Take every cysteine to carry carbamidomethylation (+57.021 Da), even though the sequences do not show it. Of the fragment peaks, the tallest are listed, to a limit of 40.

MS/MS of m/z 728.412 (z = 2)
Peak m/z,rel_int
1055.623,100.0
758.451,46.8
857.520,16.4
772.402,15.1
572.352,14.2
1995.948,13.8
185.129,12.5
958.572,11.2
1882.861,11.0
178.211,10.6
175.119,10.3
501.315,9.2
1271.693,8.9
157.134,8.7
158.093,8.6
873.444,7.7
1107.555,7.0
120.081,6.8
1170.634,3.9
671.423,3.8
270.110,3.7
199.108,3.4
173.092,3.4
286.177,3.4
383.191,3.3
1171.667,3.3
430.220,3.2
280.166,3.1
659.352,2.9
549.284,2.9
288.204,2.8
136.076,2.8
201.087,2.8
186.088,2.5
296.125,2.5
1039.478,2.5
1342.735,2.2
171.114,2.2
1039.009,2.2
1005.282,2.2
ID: LATDPTVSVAGGVLR
Conf.: 99%
Formula: C63H110N18O21
Calculated mass: 1454.8093 Da
Bond coverage: 12 of 14
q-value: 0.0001
Protein's organism: Trichoplusia ni
Stretches of unproven order: G11-V13
Peak annotations: a2 at 157.13, y1-NH3 at 158.09, internal VA at 171.11, internal AT at 173.09, y1 at 175.12, b2 at 185.13, internal AGG at 186.09, internal PT at 199.11, b3 at 286.18, y2 at 288.20, b4-H2O at 383.19, y5 at 501.32, y6 at 572.35, y7 at 671.42, y8 at 758.45, y9 at 857.52, y10 at 958.57, y11 at 1055.62, y13 at 1271.69, y14 at 1342.74

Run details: Organisms in this study: Spodoptera frugiperda and Trichoplusia ni. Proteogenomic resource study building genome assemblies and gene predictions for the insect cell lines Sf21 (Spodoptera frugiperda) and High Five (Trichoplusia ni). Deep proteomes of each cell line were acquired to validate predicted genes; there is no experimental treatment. Sample details: strain: High Five; material: cells; extract: tryptic peptides, high pH reversed-phase prefractionated; method: MaxQuant Andromeda peak list, HCD FTMS. The protein sample was treated with trypsin for digestion. Note that fragments of known charge are reported as if singly charged.